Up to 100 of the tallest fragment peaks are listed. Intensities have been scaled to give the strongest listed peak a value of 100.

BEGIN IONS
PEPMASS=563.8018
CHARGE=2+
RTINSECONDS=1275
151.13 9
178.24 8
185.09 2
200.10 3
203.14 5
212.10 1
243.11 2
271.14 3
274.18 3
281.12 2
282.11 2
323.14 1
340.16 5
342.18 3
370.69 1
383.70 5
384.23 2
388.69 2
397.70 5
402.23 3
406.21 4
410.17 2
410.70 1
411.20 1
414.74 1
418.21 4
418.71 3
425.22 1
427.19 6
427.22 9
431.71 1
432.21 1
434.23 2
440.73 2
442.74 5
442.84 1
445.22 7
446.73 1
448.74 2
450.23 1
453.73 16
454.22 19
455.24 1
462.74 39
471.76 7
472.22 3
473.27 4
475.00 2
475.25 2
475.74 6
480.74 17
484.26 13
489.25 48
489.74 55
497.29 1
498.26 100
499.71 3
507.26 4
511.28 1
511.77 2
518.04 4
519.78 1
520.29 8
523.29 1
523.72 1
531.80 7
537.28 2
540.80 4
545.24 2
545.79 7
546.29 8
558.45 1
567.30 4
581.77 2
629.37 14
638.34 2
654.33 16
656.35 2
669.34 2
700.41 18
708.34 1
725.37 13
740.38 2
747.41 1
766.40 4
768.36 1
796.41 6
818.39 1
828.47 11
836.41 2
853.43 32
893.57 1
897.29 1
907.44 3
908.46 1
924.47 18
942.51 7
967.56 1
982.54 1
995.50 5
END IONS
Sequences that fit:
* SPNQARAQAAL - 99%
Calculated mass: 1125.5891 Da | Error: -0.0 ppm | Backbone bonds with an ion: 10 of 10 | Protein's organism: Homo sapiens | Order not shown by the fragments: none
Peak assignments:
- 498.26: b10²⁺
- 489.74: b10-NH3²⁺
- 489.25: b10-H2O²⁺
- 462.74: b9²⁺
- 853.43: b8
- 454.22: b9-NH3²⁺
- 924.47: b9
- 700.41: y7
- 453.73: b9-H2O²⁺
- 654.33: b6
- 629.37: y6
- 725.37: b7
- 828.47: y8
- 427.22: b8²⁺
- 520.29: y10²⁺
- 942.51: y9
- 471.76: y9²⁺
- 203.14: y2
- 995.50: b10
- 340.16: PNQ internal
- 473.27: y5
- 418.21: b8-H2O²⁺
- 567.30: PNQAR internal
- 271.14: a3
- 342.18: AQAA internal
- 200.10: QA internal
- 907.44: b9-NH3
- 402.23: y4
- 274.18: y3
- 418.71: b8-NH3²⁺
- 281.12: b3-H2O
- 410.17: b4-NH3
- 282.11: b3-NH3
- 511.77: y10-NH3²⁺
- 384.23: y4-H2O
- 638.34: PNQARA internal
- 243.11: NQ internal
- 836.41: b8-NH3
- 185.09: b2
- 212.10: PN internal
- 411.20: PNQA internal
- 708.34: b7-NH3
- 414.74: y8²⁺

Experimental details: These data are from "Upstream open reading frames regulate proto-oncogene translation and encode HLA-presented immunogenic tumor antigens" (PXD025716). Species of origin: Homo sapiens. Sample details: material: CD34-enriched hematopoietic progenitor cells from mobilized blood; clinical group: benign (no hematological malignancy); extract: HLA class I peptides (W6/32 immunoaffinity); method: nano-LC-MS/MS, Orbitrap Fusion Lumos, CID, positive. Digestion: none; peptides measured without protease treatment. The technique used to fragment the peptides was CID.